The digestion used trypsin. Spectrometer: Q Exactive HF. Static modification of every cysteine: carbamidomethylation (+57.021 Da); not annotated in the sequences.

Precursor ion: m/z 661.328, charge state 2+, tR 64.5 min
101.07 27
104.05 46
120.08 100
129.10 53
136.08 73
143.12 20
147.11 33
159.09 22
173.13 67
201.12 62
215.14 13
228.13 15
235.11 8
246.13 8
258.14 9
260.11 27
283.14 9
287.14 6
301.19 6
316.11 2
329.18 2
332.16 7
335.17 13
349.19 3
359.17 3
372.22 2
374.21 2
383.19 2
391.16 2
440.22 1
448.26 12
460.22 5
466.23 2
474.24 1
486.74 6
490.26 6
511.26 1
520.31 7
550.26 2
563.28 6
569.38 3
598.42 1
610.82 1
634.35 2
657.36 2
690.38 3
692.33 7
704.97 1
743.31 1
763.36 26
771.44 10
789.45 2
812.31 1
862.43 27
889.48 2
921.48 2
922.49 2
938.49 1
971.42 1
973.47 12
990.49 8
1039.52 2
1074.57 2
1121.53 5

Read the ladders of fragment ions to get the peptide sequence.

Precursor neutral mass is 1320.641 Da (m/z 661.328, charge state 2+).

y ions: C-terminus first, starting mass water plus a proton (19.018):
y1 147.11: +128.09 = K
y3 335.17: +188.06 = a gap, perhaps G + M, or S + T
y4 448.26: +113.09 = L/I
y5 563.28: +115.02 = D
y6 692.33: +129.05 = E
y7 763.36: +71.03 = A
y8 862.43: +99.07 = V
y9 990.49: +128.06 = Q
y10 1121.53: +131.04 = M
From the final y ion to the whole peptide (MH+): 200.12 = a gap, perhaps L/I + S, or T + V

Start at 1.007 (a proton) and follow the b series from the N-terminus:
b2 201.12: +200.11 = a gap, perhaps L/I + S, or T + V
b3 332.16: +131.04 = M
b4 460.22: +128.06 = Q

Sequence with mass gaps: (200.11 Da)MQVAEDL(188.06 Da)K. L stands for leucine or isoleucine, which have the same mass.

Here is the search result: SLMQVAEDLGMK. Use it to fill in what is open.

SL accounts for the 200.11 gap (calc. 200.116).
GM accounts for the 188.06 gap (calc. 188.062).
Calculated mass 1320.642 Da; observed 1320.641 Da.

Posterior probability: 0.99
What each peak is: 101.07 Imm-Q, 104.05 Imm-M, 129.10 y1-H2O, 147.11 y1, 173.13 a2, 201.12 b2, 228.13 QV internal, 260.11 MQ internal, 316.11 AED internal, 332.16 b3, 335.17 y3, 359.17 MQV internal, 448.26 y4, 460.22 b4, 486.74 y9-H2O(2+), 563.28 y5, 692.33 y6, 763.36 y7, 862.43 y8, 973.47 y9-NH3, 990.49 y9, 1121.53 y10